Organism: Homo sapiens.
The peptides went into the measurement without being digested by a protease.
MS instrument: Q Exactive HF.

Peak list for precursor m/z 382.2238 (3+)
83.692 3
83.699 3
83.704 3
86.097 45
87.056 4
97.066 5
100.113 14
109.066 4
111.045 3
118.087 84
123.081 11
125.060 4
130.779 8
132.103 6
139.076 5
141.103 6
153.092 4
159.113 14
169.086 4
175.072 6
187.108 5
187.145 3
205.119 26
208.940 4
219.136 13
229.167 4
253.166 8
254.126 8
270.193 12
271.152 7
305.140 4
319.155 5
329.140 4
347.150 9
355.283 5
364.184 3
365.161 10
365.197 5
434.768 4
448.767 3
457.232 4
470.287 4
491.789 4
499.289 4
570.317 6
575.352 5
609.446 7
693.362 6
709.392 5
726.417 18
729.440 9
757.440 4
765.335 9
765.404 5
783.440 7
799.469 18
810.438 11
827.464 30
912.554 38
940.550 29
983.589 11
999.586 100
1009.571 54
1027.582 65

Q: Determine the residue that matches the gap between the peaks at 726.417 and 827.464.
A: Observed 101.047, residue mass 101.048, matched to threonine (T).

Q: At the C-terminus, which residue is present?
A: V, valine.

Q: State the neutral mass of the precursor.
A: First m/z − 1.00728, then × 3: 1143.650 Da.

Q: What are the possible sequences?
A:
1. NRWLRTISV: 0.99

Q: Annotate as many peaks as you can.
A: immonium L/I at 86.097 | a1 at 87.056 | y1 at 118.087 | y2-H2O at 187.108 | y2 at 205.119 | b2-NH3 at 254.126 | int LR at 270.193 | b2 at 271.152 | b3 at 457.232 | b4 at 570.317 | y5 at 575.352 | b5-NH3 at 709.392 | b5 at 726.417 | a6 at 799.469 | b6-NH3 at 810.438 | b6 at 827.464 | a7 at 912.554 | b7 at 940.550 | a8 at 999.586 | b8-H2O at 1009.571 | b8 at 1027.582